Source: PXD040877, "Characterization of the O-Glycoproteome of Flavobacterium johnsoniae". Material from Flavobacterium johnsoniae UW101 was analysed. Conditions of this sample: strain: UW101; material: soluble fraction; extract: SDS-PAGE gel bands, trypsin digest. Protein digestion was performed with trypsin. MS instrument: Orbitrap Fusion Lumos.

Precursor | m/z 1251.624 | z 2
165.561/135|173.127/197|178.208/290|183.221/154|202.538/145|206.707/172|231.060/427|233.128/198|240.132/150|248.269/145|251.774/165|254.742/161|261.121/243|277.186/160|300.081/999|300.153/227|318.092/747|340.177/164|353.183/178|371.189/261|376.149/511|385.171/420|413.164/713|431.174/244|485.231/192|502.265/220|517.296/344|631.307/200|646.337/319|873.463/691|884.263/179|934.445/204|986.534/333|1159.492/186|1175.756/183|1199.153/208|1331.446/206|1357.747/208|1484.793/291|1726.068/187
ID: DDSLVDPYIQELQLNLEQIEK
Assignment confidence: high, 90%
Modifications: none
Elemental formula: C110H176N26O40
Calculated mass: 2501.2537 Da
Matched intensity: 60%
Backbone bonds with an ion: 7 of 20
Protein match: Glutamine--fructose-6-phosphate aminotransferase [isomerizing] (glmS, A5FLQ7)
Residues: 232-252
Protein's organism: Flavobacterium johnsoniae
Measured neutral mass: 2501.233 Da
Stretches of unproven order: V5-I9, Q10-L14, N15-L16, Q18-K21
Peaks accounted for:
m/z 517.296: y4+
m/z 646.337: y5+
m/z 873.463: y7+
m/z 1484.793: y12+
m/z 231.060: b2+
m/z 318.092: b3+
m/z 431.174: b4+
m/z 300.081: b3-H2O+
m/z 413.164: b4-H2O+
m/z 233.128: int(PY-CO)
m/z 261.121: int(PY)
m/z 353.183: int(IQE-H2O)
m/z 371.189: int(IQE)
m/z 376.149: int(DPY)
m/z 485.231: int(NLEQ)
m/z 502.265: int(PYIQ)
m/z 631.307: int(PYIQE)